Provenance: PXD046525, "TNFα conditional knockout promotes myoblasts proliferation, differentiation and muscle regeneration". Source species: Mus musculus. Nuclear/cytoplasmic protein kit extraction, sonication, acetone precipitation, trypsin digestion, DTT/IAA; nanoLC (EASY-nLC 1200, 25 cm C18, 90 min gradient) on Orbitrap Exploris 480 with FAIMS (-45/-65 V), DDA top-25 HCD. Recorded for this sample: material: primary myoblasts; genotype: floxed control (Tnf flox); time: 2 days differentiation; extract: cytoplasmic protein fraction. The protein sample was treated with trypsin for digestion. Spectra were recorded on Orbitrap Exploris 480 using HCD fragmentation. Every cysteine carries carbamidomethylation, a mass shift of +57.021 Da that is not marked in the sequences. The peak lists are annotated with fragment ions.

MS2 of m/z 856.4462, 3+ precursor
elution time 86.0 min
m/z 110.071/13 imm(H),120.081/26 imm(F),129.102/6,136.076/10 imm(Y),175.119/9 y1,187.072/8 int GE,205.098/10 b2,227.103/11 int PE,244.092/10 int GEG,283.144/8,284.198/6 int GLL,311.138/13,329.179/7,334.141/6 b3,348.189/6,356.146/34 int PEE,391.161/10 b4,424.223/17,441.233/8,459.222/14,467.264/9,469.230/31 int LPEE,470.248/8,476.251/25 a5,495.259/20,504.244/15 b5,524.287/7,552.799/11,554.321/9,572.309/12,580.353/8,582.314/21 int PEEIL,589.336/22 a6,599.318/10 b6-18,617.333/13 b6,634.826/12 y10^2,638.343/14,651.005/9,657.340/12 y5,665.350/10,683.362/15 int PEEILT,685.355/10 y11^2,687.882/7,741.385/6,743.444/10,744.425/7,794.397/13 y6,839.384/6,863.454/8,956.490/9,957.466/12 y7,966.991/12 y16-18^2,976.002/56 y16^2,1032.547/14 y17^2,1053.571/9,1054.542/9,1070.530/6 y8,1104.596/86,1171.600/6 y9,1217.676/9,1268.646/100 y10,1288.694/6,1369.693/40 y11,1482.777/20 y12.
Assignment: FGEGLLPEEILTPTLYHGYYVR (secure, 99%)
Mods: none | Monoisotopic mass: 2566.3108 Da | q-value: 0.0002 | From protein: Heat shock protein beta-2 (Hspb2, Q99PR8) | Protein positions: 29-50 | Species: Mus musculus | Observed mass: 2566.317 Da | Residues whose order the peaks leave open: F1-G2, P7-I10, G18-V21